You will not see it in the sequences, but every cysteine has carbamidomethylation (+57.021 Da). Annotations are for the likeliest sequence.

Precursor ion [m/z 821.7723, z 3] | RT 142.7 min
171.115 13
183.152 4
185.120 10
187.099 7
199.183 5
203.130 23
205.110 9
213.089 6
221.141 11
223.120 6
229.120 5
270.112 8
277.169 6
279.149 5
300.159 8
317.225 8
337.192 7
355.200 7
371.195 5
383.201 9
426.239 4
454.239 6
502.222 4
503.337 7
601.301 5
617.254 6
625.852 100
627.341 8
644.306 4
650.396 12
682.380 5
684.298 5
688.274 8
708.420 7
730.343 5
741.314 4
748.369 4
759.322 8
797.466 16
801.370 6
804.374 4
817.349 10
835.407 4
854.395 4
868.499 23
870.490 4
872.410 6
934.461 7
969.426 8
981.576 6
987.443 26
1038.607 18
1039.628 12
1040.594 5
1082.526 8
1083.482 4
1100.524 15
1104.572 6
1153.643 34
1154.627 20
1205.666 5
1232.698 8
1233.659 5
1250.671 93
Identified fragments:
mz,ion
171.115,b2
213.089,internal PN[+0.9840]
229.120,internal DI
270.112,internal PN[+0.9840]G
300.159,b3
317.225,y3
371.195,b4
426.239,y8-17^2
454.239,internal PN[+0.9840]GLA
601.301,internal PN[+0.9840]GLAF
625.852,y12^2
644.306,b7
650.396,y6
682.380,y13^2
741.314,b8-18
759.322,b8
797.466,y7
854.395,b9-18
868.499,y8
872.410,b9
969.426,b10-18
981.576,y9
987.443,b10
1038.607,y10
1082.526,b11-18
1100.524,b11
1153.643,y11
1232.698,y12-18
1233.659,y12-17
1250.671,y12
Top hit: GIEAGSEDIDILPN[+0.9840]GLAFFSVGLK
Estimated confidence: near certain
Calculated mass: 2462.2581 Da; Error: +15.0 ppm; Share of listed intensity explained: 65%; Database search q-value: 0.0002; Source protein: Serum paraoxonase/arylesterase 2 (PON2, Q15165); Stretches of unproven order: G1-I2, G5-E7, F19-V21, G22-K24

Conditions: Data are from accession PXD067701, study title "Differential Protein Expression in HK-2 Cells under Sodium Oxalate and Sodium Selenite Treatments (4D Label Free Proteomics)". The sample material stems from Homo sapiens. Experimental condition: strain: HK-2; material: cells. The digest was prepared with trypsin. Acquired on Q Exactive with HCD.